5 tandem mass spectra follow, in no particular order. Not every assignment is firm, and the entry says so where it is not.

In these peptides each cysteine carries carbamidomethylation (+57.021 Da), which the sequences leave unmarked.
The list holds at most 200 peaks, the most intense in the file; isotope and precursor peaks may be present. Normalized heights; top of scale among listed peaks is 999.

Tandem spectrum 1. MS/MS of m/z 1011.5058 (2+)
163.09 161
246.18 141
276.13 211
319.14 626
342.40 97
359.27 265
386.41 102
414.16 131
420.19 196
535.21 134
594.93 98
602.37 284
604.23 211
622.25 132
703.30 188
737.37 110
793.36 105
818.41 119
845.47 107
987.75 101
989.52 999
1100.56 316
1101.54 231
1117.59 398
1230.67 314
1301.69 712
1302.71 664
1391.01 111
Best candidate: not identified
Neutral mass: 2020.997 Da

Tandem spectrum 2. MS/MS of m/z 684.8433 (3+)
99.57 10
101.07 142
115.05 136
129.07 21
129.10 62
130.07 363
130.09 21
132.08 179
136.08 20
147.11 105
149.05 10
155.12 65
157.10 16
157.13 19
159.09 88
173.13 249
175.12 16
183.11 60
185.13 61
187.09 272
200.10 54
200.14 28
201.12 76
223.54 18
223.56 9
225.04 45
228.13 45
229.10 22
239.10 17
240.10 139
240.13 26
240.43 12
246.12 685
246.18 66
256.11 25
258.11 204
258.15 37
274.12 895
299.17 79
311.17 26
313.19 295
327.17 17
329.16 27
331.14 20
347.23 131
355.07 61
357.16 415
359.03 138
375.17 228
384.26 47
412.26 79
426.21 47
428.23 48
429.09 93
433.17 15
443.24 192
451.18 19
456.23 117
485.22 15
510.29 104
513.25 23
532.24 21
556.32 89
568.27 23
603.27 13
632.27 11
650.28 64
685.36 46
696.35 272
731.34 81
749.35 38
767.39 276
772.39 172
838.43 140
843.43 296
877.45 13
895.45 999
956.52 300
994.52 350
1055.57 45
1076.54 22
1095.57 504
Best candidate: no peptide assigned
Neutral mass: 2051.508 Da

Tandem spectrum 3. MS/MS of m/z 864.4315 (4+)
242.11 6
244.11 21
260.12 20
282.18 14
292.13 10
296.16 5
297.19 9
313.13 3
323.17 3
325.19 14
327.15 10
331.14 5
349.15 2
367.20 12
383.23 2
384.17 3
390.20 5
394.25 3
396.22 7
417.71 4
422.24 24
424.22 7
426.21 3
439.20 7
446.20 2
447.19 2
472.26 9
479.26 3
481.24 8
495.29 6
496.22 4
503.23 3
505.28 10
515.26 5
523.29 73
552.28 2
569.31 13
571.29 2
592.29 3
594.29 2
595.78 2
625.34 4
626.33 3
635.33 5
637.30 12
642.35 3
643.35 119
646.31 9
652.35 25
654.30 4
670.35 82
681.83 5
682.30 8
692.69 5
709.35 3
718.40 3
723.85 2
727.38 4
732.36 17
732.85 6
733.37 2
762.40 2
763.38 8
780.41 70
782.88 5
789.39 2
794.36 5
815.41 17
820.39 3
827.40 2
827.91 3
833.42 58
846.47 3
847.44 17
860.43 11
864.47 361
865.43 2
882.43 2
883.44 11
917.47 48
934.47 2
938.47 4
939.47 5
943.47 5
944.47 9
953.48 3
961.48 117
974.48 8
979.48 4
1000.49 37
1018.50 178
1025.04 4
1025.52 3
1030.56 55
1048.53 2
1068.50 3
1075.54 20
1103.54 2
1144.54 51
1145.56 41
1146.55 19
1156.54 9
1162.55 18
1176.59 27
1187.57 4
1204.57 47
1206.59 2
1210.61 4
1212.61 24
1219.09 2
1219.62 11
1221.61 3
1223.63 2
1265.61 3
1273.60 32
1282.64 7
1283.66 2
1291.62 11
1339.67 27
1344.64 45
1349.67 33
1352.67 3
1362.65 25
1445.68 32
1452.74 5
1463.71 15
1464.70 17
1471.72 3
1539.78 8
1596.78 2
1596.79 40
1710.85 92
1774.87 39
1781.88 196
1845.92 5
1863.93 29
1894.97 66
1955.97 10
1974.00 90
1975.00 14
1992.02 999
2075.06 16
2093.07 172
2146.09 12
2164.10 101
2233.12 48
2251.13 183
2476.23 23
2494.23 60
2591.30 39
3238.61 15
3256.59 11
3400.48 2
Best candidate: unassigned
Neutral mass: 3453.697 Da

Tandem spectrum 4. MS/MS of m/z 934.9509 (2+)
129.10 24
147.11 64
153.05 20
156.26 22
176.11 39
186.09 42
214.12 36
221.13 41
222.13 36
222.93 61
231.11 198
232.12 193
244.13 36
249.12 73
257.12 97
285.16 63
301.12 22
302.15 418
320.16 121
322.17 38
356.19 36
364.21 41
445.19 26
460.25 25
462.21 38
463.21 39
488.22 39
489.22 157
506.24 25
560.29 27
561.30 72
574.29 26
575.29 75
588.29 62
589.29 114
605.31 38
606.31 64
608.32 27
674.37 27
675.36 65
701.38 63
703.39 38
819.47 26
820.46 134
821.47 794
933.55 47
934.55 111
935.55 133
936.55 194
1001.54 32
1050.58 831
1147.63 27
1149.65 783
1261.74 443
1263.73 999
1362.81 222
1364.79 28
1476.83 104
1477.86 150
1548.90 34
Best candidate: NKDSTM[+15.9949]LIVEPYAEDK
Est. probability: 30%
Not ruled out: another sequence or form (70%)
Neutral mass: 1867.887 Da
Peak labels: y1 at 147.11 | y4 at 462.21 | b10++ at 574.29 | y1-H2O at 129.10 | y2-H2O at 244.13 | y4-NH3 at 445.19

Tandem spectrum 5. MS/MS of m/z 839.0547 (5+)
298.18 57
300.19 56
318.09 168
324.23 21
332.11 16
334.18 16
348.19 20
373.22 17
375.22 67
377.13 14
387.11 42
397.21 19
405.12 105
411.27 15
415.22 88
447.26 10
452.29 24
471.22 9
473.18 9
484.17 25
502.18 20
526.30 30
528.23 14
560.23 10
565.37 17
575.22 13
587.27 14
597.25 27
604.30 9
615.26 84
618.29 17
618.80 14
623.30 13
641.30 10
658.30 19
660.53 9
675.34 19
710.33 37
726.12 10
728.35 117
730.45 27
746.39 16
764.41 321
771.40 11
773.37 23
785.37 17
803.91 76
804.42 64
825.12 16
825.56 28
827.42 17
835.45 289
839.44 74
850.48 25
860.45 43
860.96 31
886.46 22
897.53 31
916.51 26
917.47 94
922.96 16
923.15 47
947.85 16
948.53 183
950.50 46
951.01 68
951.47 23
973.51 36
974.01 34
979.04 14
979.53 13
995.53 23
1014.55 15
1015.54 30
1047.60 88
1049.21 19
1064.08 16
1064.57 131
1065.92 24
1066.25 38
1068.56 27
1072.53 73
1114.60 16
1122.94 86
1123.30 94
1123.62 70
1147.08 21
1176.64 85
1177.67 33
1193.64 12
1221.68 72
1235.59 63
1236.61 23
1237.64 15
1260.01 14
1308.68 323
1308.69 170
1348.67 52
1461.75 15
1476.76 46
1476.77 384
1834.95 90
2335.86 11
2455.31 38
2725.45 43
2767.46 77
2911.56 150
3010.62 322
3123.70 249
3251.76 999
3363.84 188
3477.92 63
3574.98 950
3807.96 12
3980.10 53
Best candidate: GDLPFKDIEGYLIKKPTVTELNIDDTVEVIAGPFKGMK
Est. probability: 90%
Not ruled out: none close
Neutral mass: 4190.237 Da
Peak labels: y7 at 764.41 | y8 at 835.45 | y9 at 948.53 | y10 at 1047.60 | y11 at 1176.64 | y14++ at 746.39 | y15++ at 803.91 | y16++ at 860.45 | y17++ at 917.47 | y23++ at 1237.64 | b7 at 773.37 | b8 at 886.46 | b10 at 1072.53 | b11 at 1235.59 | b11++ at 618.29 | b12 at 1348.67 | b13 at 1461.75 | b15-H2O++ at 850.48 | b20-NH3++ at 1114.60 | b22-NH3 at 2455.31 | b11++ 13C at 618.80

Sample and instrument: The sample analysed here came from Nitrososphaera viennensis EN76. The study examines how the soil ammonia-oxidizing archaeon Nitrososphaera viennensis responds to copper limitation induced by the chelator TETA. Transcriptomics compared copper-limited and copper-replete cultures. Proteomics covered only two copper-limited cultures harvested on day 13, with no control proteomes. Biomass filtered, bead-beating lysis, TRIzol protein extraction, methanol/acetone wash, in-solution Lys-C/trypsin digestion, desalting; 0.5 µg peptides on EASY-Spray C18, label-free DDA HCD on Q Exactive Plus. The digestion used trypsin. Instrument = Q Exactive Plus. Fragment peaks have been charge-reduced to 1+ wherever their charge could be determined.